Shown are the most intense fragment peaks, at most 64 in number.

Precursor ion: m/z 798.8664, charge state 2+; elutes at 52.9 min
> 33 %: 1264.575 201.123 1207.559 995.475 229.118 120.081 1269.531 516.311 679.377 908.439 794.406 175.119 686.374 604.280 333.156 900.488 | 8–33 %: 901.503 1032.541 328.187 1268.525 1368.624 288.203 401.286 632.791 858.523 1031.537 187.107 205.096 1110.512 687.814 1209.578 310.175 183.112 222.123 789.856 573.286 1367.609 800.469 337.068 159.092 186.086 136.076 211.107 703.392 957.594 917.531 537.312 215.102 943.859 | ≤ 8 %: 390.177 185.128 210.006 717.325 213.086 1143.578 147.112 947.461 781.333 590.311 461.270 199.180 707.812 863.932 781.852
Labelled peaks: 1264.58: y11, 201.12: internal DI-28, 1207.56: y10, 995.48: y8, 229.12: internal DI, 120.08: imm. F, 516.31: y4, 679.38: y5, 908.44: y7, 794.41: y6, 175.12: y1, 604.28: y10^2, 333.16: b3, 288.20: y2, 401.29: y3, 632.79: y11^2, 205.10: b2, 1110.51: y9, 687.81: y12-18^2, 789.86: precursor-18^2, 186.09: internal GQ, 136.08: imm. Y, 390.18: b4, 213.09: internal PD
Leading candidate: FGQGPDSNDYDILR (very strong, 99%)
PTMs: none | Molecular formula: C69H101N19O25 | Calculated monoisotopic mass: 1595.7216 Da | Precursor mass error: -2.1 ppm | Backbone bonds with an ion: 12 of 13 | Taxon: Homo sapiens

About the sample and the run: The analysed material came from Homo sapiens. These are HCD spectra.